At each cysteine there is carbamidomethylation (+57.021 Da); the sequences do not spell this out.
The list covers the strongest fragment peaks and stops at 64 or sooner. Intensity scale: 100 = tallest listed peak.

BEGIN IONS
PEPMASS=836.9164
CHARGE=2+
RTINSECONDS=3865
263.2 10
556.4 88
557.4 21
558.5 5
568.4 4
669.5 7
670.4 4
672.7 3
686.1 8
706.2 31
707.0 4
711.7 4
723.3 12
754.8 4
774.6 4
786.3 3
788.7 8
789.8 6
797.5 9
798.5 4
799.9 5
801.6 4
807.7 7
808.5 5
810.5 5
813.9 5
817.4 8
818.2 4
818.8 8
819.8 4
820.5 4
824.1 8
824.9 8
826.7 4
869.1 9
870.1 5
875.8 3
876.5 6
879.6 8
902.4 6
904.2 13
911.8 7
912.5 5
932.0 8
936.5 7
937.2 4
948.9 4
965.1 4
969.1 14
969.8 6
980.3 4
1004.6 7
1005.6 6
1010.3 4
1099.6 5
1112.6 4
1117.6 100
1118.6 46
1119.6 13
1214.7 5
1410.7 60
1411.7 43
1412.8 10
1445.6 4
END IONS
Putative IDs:
#1 DLQGM(ox)EGEKLPPVPF [confident, 99%]
Formula: C75H117N17O24S
Precursor error: +0.3 ppm
Matched intensity: 63%
Backbone bonds with an ion: 7 of 14
From protein: Microtubule-associated protein 2 (Map2, P20357)
Position in protein: 210-224
Species: Mus musculus
Labelled peaks:
263.2	y2
556.4	y5
557.4	y5 M+1
669.5	y6
670.4	y6 M+1
706.2	b13^2
723.3	y13^2
797.5	y7
798.5	y7 M+1
876.5	b8
1004.6	b9
1099.6	b10-H2O
1112.6	y10
1117.6	b10
1118.6	b10 M+1
1214.7	b11
1410.7	b13
1411.7	b13 M+1

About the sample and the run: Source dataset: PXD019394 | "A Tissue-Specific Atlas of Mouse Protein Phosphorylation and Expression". The biological material was derived from Mus musculus. Experimental condition: run type: fraction series; material: brain; extract: whole proteome, in-gel tryptic digest; fraction: 2. Digestion of the proteins employed trypsin. Run on LTQ Orbitrap, fragmented with CID. Expect fragment mass errors of up to 0.5 m/z.